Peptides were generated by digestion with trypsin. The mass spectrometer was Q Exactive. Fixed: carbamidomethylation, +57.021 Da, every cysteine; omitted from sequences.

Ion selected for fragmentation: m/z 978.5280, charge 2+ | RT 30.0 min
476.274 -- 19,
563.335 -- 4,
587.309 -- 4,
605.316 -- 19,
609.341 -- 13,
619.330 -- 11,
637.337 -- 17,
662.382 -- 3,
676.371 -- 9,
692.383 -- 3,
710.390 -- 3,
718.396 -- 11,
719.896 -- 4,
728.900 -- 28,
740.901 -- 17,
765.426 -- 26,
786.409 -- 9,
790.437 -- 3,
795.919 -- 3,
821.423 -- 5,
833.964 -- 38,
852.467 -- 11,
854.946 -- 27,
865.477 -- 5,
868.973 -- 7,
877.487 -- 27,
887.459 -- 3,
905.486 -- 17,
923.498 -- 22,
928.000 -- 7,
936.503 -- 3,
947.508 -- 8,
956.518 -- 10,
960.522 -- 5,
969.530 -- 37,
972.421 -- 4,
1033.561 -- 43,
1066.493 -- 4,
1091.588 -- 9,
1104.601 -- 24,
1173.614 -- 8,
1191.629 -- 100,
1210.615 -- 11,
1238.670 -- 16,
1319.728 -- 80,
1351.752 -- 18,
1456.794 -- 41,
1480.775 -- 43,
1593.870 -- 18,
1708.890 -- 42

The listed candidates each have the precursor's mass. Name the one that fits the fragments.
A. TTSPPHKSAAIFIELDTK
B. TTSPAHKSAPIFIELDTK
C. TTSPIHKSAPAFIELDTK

Which one? C, TTSPIHKSAPAFIELDTK. Matching b and y ions: 17 for A, 17 for B and 28 for C.

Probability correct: 0.99
Assignments: 476.27 is y4; 605.32 is y5; 718.40 is y6; 865.48 is y7; 936.50 is y8; 1033.56 is y9; 1104.60 is y10; 1191.63 is y11; 1319.73 is y12; 1456.79 is y13; 728.90 is y13^2; 833.96 is y15^2; 877.49 is y16^2; 928.00 is y17^2; 637.34 is b6; 765.43 is b7; 852.47 is b8; 923.50 is b9; 1091.59 is b11; 1238.67 is b12; 1351.75 is b13; 676.37 is b13^2; 1480.78 is b14; 740.90 is b14^2; 1593.87 is b15; 1708.89 is b16; 854.95 is b16^2; 905.49 is b17^2; 587.31 is y5-18; 1173.61 is y11-18; 719.90 is y13-18^2; 868.97 is y16-17^2; 619.33 is b6-18; 609.34 is a6; 969.53 is prec-18^2; 563.34 is internal-PIHKS